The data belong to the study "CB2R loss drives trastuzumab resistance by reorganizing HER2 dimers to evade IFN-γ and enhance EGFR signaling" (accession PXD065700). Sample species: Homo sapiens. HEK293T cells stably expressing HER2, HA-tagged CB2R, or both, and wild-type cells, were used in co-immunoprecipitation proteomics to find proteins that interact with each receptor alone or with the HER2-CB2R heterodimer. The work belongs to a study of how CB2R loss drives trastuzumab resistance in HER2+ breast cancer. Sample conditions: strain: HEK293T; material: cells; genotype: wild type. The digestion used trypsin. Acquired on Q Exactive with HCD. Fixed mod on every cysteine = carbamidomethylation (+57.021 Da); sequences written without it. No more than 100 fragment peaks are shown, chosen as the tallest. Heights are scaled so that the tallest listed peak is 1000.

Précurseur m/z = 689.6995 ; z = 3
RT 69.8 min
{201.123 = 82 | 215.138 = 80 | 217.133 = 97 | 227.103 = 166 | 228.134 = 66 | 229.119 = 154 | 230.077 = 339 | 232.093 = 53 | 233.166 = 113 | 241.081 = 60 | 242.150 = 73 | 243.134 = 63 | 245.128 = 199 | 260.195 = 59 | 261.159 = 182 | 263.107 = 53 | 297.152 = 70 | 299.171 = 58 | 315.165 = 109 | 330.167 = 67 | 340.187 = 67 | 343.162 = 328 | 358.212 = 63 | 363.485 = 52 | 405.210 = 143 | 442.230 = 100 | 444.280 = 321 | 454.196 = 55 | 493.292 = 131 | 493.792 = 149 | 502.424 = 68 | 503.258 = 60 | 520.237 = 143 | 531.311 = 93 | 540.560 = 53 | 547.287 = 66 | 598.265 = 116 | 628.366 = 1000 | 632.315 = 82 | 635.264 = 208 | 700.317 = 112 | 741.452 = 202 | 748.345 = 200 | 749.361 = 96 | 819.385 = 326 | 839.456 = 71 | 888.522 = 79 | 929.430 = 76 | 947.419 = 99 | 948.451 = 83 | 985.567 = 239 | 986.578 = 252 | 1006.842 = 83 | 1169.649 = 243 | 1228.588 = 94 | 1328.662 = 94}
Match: DGGLVEEPTPSPFLPSPSLK
Est. probability: 0.99
Mods: none; Molecular formula: C94H147N21O31; Precursor mass error: +9.4 ppm; Intensity explained: 59%; Bonds covered: 12 of 19; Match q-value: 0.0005; From protein: Trinucleotide repeat-containing gene 6C protein (TNRC6C, Q9HCJ0); Location: 1228-1247; Organism: Homo sapiens
Annotated peaks:
  260.195 y2
  444.280 y4
  531.311 y5
  628.366 y6
  741.452 y7
  888.522 y8
  985.567 y9
  493.292 y9^2
  1169.649 y11
  230.077 b3
  343.162 b4
  442.230 b5
  700.317 b7
  315.165 a4
  201.123 internal SL
  217.133 internal PF-28
  227.103 internal EP
  228.134 internal GGL
  229.119 internal VE
  245.128 internal PF
  358.212 internal PFL
  493.792 y9^2+i
  986.578 y9+i
Further peaks fit a co-eluting peptide: IFYPEIEEVQALDDTER (3+), giving b2 261.159, y3 405.210, y4 520.237, y5 635.264, y6 748.345, y7 819.385